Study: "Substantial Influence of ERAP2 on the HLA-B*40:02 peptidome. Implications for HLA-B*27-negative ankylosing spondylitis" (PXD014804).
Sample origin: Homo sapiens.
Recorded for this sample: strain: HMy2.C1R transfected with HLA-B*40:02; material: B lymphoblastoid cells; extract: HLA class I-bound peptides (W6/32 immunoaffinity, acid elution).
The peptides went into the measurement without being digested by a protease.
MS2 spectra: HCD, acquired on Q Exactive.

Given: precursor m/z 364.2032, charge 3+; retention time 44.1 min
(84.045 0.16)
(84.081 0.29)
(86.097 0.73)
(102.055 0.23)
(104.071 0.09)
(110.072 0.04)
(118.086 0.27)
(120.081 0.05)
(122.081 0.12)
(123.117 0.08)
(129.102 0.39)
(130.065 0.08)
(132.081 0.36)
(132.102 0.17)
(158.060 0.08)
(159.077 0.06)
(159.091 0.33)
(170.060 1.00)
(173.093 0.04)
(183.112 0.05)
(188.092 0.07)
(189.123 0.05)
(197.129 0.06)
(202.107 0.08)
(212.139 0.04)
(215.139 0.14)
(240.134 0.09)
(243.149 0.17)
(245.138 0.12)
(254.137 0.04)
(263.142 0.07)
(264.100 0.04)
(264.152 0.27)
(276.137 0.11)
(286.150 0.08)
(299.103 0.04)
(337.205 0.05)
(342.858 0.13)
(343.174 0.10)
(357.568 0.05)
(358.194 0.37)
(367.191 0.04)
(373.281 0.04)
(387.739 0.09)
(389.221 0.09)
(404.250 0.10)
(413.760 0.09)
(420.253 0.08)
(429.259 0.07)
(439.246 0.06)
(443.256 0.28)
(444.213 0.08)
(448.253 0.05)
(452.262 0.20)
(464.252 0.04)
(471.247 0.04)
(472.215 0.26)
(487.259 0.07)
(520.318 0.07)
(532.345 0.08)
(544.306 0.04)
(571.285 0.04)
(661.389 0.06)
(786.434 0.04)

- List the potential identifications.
  REGEVM[Oxidation]KLL (very high)

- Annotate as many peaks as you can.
  132.102: y1; 373.281: y3; 520.318: y4; 286.150: b2; 343.174: b3; 472.215: b4; 571.285: b5; 471.247: b8-H2O++; 358.194: p-H2O+++; 389.221: int M[Oxidation]KL; 84.045: Imm-E-H2O; 84.081: Imm-K-NH3; 86.097: Imm-L/I; 102.055: Imm-E